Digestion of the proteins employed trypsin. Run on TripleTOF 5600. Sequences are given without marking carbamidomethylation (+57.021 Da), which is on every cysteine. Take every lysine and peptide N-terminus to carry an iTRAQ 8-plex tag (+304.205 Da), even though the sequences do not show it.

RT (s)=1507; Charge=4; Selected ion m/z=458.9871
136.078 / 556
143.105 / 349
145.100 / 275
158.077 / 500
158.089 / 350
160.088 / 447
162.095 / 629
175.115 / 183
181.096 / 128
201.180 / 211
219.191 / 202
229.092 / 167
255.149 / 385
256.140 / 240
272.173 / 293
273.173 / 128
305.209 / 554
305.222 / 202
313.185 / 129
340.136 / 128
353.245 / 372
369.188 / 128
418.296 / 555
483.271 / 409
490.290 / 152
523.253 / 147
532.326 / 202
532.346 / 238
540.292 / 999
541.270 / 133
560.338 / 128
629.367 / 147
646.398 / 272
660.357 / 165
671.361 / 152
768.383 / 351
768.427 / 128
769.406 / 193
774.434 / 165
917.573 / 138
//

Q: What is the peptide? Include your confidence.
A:
#1 LNNQYQPMGPNPR 99%

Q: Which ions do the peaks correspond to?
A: 136.078 is Y immonium, 158.089 is y1-NH3+, 255.149 is y2-NH3+, 272.173 is y2+, 369.188 is y3-NH3+, 418.296 is b1+, 483.271 is y4+, 532.346 is b2+, 540.292 is y5+, 629.367 is b3-NH3+, 646.398 is b3+, 768.383 is y7+, 774.434 is b4+

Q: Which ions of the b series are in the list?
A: b1, b2, b3 and b4.